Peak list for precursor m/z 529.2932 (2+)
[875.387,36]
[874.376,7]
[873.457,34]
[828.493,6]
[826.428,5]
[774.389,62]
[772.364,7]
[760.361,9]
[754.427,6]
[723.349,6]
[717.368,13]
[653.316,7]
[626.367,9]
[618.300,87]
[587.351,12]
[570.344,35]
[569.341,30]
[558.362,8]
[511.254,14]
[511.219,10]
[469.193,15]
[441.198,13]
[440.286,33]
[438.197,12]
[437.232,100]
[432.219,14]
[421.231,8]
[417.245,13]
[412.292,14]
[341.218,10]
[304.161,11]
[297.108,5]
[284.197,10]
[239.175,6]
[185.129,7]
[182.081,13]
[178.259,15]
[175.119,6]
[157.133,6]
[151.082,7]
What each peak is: 175.119 y1+ +R, 304.161 y2+ +E, 432.219 y3+ +Q, 618.300 y4+ +W, 717.368 y5+ +V, 774.389 y6+ +G, 873.457 y7+ +V, 437.232 y7++, 185.129 b2+ +AI, 284.197 b3+ +V, 341.218 b4+ +G, 440.286 b5+ +V, 626.367 b6+ +W, 754.427 b7+ +Q, 157.133 a2+, 412.292 a5+
Candidate sequences: {"AIVGVWQER": 0.99}
Modified residues: none | Elemental formula: C48H76N14O13 | Theoretical neutral mass: 1056.5716 Da | Error: +0.2 ppm | Matched intensity: 59% | Backbone bonds with an ion: 7 of 8 | Order taken from the database: A1-I2

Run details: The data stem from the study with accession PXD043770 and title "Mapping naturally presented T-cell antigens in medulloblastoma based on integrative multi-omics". The analysed material came from Homo sapiens. Immunopeptidomics atlas of medulloblastoma: HLA class I and class II peptides were immunoprecipitated from tumors of patients and sequenced by LC-MS/MS to find tumor-associated antigens, compared against a benign immunopeptidome database and integrated with transcriptomic and epigenetic data. Each tumor gives HLA class I and, for some, class II eluates, often with repeated injections. Was there a digestion step? No, the peptides were measured without protease treatment. Fragmentation: CID; instrument: Orbitrap Fusion Lumos.